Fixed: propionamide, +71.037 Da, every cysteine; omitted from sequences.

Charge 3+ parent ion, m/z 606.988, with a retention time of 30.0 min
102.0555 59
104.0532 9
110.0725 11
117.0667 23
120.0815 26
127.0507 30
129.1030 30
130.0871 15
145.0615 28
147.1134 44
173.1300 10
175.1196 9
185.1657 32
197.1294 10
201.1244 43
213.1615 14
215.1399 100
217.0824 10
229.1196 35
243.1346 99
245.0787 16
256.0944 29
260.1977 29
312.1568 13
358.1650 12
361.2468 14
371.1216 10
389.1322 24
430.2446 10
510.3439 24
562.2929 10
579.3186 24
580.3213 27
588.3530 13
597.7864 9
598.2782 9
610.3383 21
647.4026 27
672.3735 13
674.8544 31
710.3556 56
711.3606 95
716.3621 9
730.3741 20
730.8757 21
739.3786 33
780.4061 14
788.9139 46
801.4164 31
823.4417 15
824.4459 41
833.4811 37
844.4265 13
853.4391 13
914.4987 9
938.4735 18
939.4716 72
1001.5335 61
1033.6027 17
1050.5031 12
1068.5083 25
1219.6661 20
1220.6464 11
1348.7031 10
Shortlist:
#1 LEVEEGETVWHHILK (confidence 0.99)
Mods: none; Formula: C83H127N21O25; Cleavages seen: 11 of 14; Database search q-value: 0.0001; Protein match: Uncharacterized protein (SAMN02745219_01645, A0A1M6G6D5)
Labelled peaks:
mz,ion
147.1134,y_1 +K
260.1977,y_2 +L
510.3439,y_4 +HI
647.4026,y_5 +H
833.4811,y_6 +W
1033.6027,y_8 +TV
1219.6661,y_10 +GE
610.3383,y_10++
1348.7031,y_11 +E
674.8544,y_11++
739.3786,y_12++ +E
788.9139,y_13++ +V
853.4391,y_14++ +E
243.1346,b_2 +LE
129.1030,y_1-H2O
130.0871,y_1-NH3
730.3741,y_12-H2O++
780.4061,y_13-NH3++
844.4265,y_14-H2O++
215.1399,a_2
358.1650,internal EVE
102.0555,immonium E
110.0725,immonium H
730.8757,y_12-H2O++ M+1

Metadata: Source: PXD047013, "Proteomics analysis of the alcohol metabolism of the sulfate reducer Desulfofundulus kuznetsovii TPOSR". Source species: Desulfofundulus sp. TPOSR. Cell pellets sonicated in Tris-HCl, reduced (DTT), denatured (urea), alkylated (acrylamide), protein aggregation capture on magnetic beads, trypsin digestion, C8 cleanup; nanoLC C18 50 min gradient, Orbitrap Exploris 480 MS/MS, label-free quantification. Experimental condition: strain: TPOSR (DSM 110707); genome: GCF_011393055.1; material: cells; treatment: lactate (20 mM) as electron donor; time: mid-exponential phase. The digesting enzyme was trypsin. Instrument: Orbitrap Exploris 480; fragmentation: HCD.